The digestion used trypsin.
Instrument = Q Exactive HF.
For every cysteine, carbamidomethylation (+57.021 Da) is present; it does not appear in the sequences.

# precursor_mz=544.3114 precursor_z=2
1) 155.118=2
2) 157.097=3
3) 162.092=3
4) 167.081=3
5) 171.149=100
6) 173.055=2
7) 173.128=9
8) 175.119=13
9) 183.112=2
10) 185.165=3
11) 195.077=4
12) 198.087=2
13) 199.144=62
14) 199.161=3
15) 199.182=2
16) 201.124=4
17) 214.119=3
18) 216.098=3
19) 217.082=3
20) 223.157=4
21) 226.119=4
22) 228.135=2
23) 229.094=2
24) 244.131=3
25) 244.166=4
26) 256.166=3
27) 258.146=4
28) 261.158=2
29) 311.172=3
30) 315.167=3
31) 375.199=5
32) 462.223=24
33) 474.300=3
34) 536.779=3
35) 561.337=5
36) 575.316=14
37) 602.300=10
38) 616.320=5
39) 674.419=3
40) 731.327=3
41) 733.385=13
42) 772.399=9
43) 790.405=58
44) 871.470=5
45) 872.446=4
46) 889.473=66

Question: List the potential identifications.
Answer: VVVGGTLSNNK
Confidence: probable

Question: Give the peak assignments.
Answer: 157.097 is int(VG), 171.149 is a2, 173.128 is int(LS-CO), 183.112 is int(LS-H2O), 198.087 is int(GGT-H2O), 199.144 is b2, 201.124 is int(LS), 214.119 is int(VGG), 216.098 is int(GGT), 229.094 is int(NN), 244.131 is y2-NH3, 256.166 is int(VVG), 261.158 is y2, 315.167 is int(LSN), 375.199 is y3, 575.316 is y5, 733.385 is y7, 772.399 is y8-H2O, 790.405 is y8, 871.470 is y9-H2O, 872.446 is y9-NH3, 889.473 is y9

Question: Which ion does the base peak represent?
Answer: The signal at m/z 171.149 corresponds to a2, namely the first 2 residues (VV), charge 1+, minus CO.